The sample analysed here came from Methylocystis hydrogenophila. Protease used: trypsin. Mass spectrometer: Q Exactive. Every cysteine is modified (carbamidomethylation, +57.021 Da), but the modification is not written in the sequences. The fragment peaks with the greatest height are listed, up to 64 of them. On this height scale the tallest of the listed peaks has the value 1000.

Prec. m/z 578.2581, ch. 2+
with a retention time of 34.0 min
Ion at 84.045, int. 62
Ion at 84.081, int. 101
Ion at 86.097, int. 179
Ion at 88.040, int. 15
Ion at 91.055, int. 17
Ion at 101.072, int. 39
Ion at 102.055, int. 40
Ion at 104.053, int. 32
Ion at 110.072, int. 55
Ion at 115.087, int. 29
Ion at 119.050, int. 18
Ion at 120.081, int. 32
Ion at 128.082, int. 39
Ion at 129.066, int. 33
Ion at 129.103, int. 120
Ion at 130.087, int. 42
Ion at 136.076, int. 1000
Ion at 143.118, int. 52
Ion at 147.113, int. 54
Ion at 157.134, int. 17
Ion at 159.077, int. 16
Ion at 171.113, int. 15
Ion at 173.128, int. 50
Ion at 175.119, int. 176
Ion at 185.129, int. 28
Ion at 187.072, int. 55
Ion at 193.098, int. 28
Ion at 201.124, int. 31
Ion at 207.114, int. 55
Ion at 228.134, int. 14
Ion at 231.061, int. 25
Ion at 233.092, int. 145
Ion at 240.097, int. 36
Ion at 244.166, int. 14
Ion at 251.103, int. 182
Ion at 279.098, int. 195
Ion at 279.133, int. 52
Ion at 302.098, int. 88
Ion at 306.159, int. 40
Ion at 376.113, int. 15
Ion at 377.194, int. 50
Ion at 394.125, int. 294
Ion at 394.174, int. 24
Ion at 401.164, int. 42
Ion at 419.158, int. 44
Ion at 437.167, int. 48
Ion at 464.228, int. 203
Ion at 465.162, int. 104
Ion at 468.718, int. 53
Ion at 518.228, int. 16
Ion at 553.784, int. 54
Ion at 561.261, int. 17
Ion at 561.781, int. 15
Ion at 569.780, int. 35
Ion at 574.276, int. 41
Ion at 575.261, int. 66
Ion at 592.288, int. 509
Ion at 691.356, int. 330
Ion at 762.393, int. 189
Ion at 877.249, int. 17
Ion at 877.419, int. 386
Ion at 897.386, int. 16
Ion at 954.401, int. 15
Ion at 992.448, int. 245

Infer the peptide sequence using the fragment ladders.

The precursor's neutral mass is 1154.502 Da, given m/z 578.2581 and charge 2+.

y ladder, starting at 19.018 for water plus a proton, read from the C-terminus:
y1 175.119: +156.101 = R
y2 306.159: +131.040 = M
y3 377.194: +71.035 = A
y4 464.228: +87.034 = S
y5 592.288: +128.060 = Q
y6 691.356: +99.068 = V
y7 762.393: +71.037 = A
y8 877.419: +115.026 = D
y9 992.448: +115.029 = D
End of the y ladder to MH+: 163.06 = Y

From the N-terminus, the b series, with one proton (1.007) as its origin:
b2 279.098: +278.091 = a gap, perhaps D + Y, or F + M, or M + M(+15.99)
b3 394.125: +115.027 = D
b4 465.162: +71.037 = A

For the matched peptide, YDDAVQSAMR, the calculated mass is 1154.503 Da.

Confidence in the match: near certain
Peak labels: imm(Y) at 136.076, y_5 at 592.288, y_8 at 877.419, y_6 at 691.356, b_3 at 394.125, y_9 at 992.448, y_4 at 464.228, b_2 at 279.098, y_7 at 762.393, a_2 at 251.103, y_1 at 175.119, b_4 at 465.162, internal DDA at 302.098, y_5-NH3 at 575.261, imm(Q-NH3) at 84.045, internal DA at 187.072, internal AV-CO at 143.118, y_3 at 377.194, a_4 at 437.167, internal DDAV at 401.164, y_5-H2O at 574.276, y_2 at 306.159, imm(Q) at 101.072, imm(M) at 104.053, internal DD at 231.061, internal SA at 159.077, internal AV at 171.113, imm(D) at 88.040, b_3-H2O at 376.113, internal VQ at 228.134